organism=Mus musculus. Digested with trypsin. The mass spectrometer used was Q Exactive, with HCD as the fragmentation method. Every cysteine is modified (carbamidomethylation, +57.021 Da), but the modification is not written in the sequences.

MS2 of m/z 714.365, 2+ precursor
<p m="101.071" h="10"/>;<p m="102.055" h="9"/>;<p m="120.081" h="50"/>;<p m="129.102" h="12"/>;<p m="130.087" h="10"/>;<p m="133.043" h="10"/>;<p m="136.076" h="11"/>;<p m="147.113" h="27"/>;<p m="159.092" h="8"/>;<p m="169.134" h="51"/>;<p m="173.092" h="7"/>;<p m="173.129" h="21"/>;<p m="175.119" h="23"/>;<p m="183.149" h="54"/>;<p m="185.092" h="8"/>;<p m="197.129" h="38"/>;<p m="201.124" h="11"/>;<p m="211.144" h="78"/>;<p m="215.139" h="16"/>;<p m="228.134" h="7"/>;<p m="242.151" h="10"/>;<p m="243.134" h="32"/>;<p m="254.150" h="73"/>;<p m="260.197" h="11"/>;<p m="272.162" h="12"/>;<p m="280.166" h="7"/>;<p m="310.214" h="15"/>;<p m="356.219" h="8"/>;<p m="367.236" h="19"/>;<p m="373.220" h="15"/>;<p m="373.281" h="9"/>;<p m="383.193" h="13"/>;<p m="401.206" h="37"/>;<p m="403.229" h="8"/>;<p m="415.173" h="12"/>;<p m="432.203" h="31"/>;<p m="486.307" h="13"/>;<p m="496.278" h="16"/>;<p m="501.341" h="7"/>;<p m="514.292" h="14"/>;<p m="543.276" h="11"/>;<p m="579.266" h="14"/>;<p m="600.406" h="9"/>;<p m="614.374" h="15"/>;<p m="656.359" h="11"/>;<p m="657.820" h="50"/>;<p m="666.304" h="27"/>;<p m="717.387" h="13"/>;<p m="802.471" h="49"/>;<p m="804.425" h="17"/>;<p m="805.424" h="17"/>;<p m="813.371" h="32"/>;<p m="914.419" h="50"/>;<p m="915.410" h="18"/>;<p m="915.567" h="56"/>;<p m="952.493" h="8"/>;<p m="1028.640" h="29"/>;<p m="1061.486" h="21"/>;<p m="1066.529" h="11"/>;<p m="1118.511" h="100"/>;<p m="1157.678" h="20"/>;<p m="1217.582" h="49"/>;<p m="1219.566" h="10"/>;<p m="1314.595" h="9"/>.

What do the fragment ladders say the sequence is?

Neutral precursor mass: 1426.715 Da, from m/z 714.365 at charge 2+.

y ladder, read from the C-terminal end, beginning with water plus a proton (19.018):
y1 175.119: +156.101 = R
y3 432.203: +257.084 = a mass that would fit C(+57.02) + P, or E + Q
y4 579.266: +147.063 = F
y5 666.304: +87.038 = S
y6 813.371: +147.067 = F
y7 914.419: +101.048 = T
y8 1061.486: +147.067 = F
y9 1118.511: +57.025 = G
y10 1217.582: +99.071 = V
From the end of the y ladder to the whole peptide (MH+): 210.14 = a mass that would fit L/I + P

b-ion series, N-terminus onward, starting at 1.007 (a proton):
b2 211.144: +210.137 = a mass that would fit L/I + P
b3 310.214: +99.070 = V
b4 367.236: +57.022 = G

Combined: <gap 210.137>VGFTFSF<gap 257.084>R. These steps give only the mass of each gap.

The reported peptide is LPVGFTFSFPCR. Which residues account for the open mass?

LP accounts for the 210.137 gap (calc. 210.137).
PC[+57.0215] accounts for the 257.084 gap (calc. 257.083).
Its calculated mass is 1426.707 Da, and the precursor gives 1426.715.

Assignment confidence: confident
Peak assignments: 1118.511: y9 | 211.144: b2 | 254.150: internal PVG | 183.149: a2 | 169.134: internal PV-28 | 120.081: imm F | 914.419: y7 | 657.820: y11^2+ | 1217.582: y10 | 197.129: internal PV | 813.371: y6 | 432.203: y3 | 666.304: y5 | 175.119: y1 | 1061.486: y8 | 367.236: b4 | 310.214: b3 | 579.266: y4 | 415.173: y3-17 | 133.043: imm C(cam)
Another precursor seems to contribute: GTIEILSDVQLIK/2 at m/z 714.92, with 147.113: y1 | 260.197: y2 | 272.162: b3 | 373.281: y3 | 401.206: b4 | 501.341: y4 | 514.292: b5 | 600.406: y5 | 802.471: y7 | 1028.640: y9 | 1157.678: y10